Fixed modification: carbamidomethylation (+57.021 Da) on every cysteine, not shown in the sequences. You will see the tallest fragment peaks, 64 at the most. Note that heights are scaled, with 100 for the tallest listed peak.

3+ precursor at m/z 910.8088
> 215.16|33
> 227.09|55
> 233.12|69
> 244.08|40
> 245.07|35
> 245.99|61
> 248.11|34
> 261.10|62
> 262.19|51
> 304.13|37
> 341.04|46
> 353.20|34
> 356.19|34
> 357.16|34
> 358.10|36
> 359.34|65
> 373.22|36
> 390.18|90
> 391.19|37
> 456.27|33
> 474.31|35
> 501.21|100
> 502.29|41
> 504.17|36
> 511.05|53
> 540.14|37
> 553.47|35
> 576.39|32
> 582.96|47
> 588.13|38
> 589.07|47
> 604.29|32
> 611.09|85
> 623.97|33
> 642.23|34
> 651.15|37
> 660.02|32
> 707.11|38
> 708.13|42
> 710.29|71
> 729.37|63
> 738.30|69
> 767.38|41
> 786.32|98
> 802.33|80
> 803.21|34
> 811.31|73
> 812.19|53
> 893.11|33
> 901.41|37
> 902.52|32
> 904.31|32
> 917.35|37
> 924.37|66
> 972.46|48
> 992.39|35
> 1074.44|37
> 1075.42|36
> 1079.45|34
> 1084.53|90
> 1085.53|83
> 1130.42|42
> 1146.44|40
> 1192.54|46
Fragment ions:
| m/z | ion |
|---|---|
| 248.11 | y2 +TK |
| 611.09 | y5 +TDF |
| 710.29 | y6 +V |
| 811.31 | y7 +T |
| 924.37 | y8 +L |
| 1084.53 | y9 +C |
| 1130.42 | y21^2+ |
| 227.09 | b2 +IL |
| 356.19 | b3 +E |
| 992.39 | b9 |
| 1079.45 | b10 +S |
| 1192.54 | b11 +I |
| 767.38 | b15^2+ |
Peptide: ILEDVHLGDSIAVNGICLTVTDFTK (almost certain)
PTMs: only the fixed ones | Monoisotopic mass: 2729.3946 Da | Precursor mass error: +3.7 ppm | Species: Bacillus subtilis | Precursor neutral mass: 2729.405 Da | Order not fixed by the main ion series: V5-D9, A12-G15, T21-F23, T24-K25

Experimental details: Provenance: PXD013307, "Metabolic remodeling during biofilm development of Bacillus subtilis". The origin of the sample is Bacillus subtilis subsp. subtilis NCIB 3610 = ATCC 6051 = DSM 10. Recorded for this sample: strain: NCIB 3610; material: pellicle biofilm cells; time: 32 h. Protein digestion was performed with trypsin. Ion dissociation was performed by HCD. Low-resolution MS/MS; allow 0.5 m/z on fragment masses.